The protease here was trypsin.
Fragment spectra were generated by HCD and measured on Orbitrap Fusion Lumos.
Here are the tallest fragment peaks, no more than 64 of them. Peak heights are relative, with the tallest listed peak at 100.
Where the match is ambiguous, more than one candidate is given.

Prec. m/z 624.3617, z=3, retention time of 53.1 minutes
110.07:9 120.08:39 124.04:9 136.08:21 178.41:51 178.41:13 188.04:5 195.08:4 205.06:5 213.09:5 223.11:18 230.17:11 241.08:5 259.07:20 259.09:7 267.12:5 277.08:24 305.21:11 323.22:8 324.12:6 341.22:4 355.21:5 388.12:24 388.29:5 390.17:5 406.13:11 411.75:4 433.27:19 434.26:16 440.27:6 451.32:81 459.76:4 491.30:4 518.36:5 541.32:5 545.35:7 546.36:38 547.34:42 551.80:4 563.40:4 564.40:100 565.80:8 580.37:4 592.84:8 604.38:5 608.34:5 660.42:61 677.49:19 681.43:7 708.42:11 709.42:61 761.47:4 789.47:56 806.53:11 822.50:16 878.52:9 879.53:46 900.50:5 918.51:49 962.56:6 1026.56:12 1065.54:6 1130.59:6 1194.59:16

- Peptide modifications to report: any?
  Yes. On the peptide: a TMTpro tag on the N-terminus, oxidation on M6 and a TMTpro tag on K10.

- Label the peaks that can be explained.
  564.40 = y2; 451.32 = y1; 660.42 = b3; 789.47 = b4; 918.51 = b5; 547.34 = b2; 277.08 = EM[Oxidation] internal; 388.12 = EEM[Oxidation]-H2O internal; 259.07 = EM[Oxidation]-H2O internal; 677.49 = y3; 434.26 = b1; 1194.59 = b7; 806.53 = y4; 406.13 = EEM[Oxidation] internal; 305.21 = cleaved tag; 259.09 = EE internal; 1130.59 = b7-CH4SO; 1065.54 = b6; 241.08 = EE-H2O internal; 900.50 = b5-H2O; 390.17 = M[Oxidation]EI internal; 761.47 = a4

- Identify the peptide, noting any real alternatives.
  [TMTpro]-ELLEEM[Oxidation]EILK[TMTpro] - 0.99
Further peaks fit a co-eluting peptide: [TMTpro]-QLYLGM[Oxidation]FG [z=2] - 223.11 = y2; 546.36 = b2; 709.42 = b3; 822.50 = b4; 879.53 = b5; 1026.56 = b6